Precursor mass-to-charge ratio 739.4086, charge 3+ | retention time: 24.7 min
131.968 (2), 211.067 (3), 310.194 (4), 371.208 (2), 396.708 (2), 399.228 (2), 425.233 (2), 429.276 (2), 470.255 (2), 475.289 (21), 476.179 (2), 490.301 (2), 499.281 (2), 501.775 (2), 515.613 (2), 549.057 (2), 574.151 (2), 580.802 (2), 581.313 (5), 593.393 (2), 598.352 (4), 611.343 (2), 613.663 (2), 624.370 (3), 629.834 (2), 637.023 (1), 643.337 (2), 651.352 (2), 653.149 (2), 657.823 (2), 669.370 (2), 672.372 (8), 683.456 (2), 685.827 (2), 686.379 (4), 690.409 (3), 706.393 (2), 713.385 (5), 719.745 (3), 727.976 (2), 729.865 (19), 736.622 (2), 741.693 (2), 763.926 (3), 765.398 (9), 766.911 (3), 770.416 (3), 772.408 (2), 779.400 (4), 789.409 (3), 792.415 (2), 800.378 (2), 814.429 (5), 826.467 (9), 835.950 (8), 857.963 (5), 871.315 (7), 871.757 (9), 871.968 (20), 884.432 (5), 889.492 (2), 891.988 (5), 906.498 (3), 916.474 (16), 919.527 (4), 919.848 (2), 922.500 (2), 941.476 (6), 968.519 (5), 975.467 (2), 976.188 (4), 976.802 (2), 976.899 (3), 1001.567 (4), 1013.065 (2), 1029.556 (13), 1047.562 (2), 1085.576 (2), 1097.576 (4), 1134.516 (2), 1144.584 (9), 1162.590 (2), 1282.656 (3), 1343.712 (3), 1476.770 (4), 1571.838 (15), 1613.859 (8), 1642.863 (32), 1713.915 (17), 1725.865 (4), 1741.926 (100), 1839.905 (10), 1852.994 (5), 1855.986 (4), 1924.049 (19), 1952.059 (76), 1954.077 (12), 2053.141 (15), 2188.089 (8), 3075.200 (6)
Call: IARFWNQLDKADIAVPLVF
Reliability: near certain
Other candidates: none found
PTMs: none
Chemical formula: C106H162N26O26
Calculated mass: 2215.2154 Da
Error: -5.1 ppm
Cleavages seen: 9 of 18
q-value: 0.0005
From protein: Microtubule-associated protein 6 (Map6, Q7TSJ2)
Location: 12-30
Organism: Mus musculus
Observed mass: 2215.204 Da
Annotated peaks:
ion	m/z
y4+	475.289
y13-NH3++	706.393
b12++	729.865
b7+	916.474
a8+	1001.567
b8+	1029.556
b9+	1144.584
b11+	1343.712
b13+	1571.838
b14+	1642.863
b15+	1741.926
b17+	1952.059

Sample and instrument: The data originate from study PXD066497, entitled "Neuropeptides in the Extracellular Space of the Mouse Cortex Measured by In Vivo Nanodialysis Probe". This sample is of Mus musculus origin. These are peptides measured without any protease digest. Instrument: timsTOF Pro.